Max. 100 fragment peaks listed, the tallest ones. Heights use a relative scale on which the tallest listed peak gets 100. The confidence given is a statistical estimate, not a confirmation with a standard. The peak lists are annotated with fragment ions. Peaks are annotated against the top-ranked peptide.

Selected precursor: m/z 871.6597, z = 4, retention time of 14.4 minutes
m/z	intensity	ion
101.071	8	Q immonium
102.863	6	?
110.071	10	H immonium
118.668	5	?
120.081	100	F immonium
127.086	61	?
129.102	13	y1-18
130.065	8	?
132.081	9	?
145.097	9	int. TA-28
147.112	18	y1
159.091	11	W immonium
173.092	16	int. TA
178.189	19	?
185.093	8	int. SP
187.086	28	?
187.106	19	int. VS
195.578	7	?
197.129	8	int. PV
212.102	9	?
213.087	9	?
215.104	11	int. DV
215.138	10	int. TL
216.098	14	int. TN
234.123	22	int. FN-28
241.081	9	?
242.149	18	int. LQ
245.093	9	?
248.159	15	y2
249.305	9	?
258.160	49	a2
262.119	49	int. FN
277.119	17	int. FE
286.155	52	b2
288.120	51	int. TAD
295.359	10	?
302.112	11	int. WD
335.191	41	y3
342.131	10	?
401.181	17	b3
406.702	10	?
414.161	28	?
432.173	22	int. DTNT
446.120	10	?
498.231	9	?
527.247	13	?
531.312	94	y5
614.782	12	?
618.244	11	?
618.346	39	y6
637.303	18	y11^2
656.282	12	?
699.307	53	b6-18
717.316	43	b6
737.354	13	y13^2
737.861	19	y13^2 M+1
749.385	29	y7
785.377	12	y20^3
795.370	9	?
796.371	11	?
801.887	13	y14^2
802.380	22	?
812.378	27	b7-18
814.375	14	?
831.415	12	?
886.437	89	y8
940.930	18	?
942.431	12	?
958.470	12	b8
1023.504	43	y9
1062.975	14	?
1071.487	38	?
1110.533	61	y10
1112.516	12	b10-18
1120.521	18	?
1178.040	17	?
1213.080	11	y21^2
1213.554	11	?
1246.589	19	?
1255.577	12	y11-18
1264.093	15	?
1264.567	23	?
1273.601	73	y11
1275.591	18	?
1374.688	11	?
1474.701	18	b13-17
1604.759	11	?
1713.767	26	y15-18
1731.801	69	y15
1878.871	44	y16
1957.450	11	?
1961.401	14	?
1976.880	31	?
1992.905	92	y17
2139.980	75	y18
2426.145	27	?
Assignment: VWDTNTLQTADVFNFEETVYSHHMSPVSTK
Posterior probability: 99%
Competing matches: none
Molecular formula: C155H227N39O51S | Calculated monoisotopic mass: 3482.6089 Da | Mass error: +0.2 ppm | Explained intensity: 70% | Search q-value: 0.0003 | Residues whose order the peaks leave open: V1-W2, T4-T6, L7-Q8, D11-V12, T18-V19, P26-V27

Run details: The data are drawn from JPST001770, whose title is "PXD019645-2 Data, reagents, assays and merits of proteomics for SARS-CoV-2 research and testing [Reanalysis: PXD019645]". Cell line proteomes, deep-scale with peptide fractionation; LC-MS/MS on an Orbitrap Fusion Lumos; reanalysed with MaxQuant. The proteins were cleaved with trypsin. For these measurements the instrument was Orbitrap Fusion Lumos.